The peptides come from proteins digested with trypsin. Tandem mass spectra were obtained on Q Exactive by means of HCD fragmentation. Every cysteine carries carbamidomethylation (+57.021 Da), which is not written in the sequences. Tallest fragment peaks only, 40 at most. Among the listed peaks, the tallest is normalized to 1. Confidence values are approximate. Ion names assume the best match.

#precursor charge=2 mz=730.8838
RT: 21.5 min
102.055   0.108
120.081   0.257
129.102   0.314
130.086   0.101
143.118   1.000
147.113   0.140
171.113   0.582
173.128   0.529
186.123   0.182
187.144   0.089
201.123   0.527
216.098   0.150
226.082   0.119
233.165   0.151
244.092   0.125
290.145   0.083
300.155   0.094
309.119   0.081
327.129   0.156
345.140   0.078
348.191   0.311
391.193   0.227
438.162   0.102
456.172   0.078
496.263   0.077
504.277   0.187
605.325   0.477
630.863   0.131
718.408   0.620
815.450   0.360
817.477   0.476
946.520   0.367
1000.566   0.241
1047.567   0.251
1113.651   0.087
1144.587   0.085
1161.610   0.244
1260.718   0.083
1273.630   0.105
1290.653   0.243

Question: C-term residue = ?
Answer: It is aspartate (D).

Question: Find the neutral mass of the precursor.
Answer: 1459.753 Da [(m/z − 1.00728) × 2].

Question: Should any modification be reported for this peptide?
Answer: Modifications to report: none.

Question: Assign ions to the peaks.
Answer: {"102.06": "imm(E)", "143.12": "a2", "171.11": "b2", "216.10": "NT internal", "226.08": "EN-H2O internal", "244.09": "EN internal", "290.15": "y2", "300.16": "b3", "327.13": "ENT-H2O internal", "345.14": "ENT internal", "391.19": "y3", "504.28": "y4", "605.33": "y5", "718.41": "y6", "817.48": "y7", "946.52": "y8", "1047.57": "y9", "1144.59": "y10-NH3", "1161.61": "y10", "1273.63": "y11-NH3", "1290.65": "y11"}

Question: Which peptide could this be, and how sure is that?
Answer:
- AVENTEVLTITRD, probability 99%

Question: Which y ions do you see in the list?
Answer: y2, y3, y4, y5, y6, y7, y8, y9, y10 and y11.

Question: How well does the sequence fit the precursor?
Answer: Against the calculated m/z of 730.8832, the error is +0.8 ppm.

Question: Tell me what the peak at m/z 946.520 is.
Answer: m/z 946.520 is due to y8, that is, the last 8 residues (EVLTITRD), charge 1+.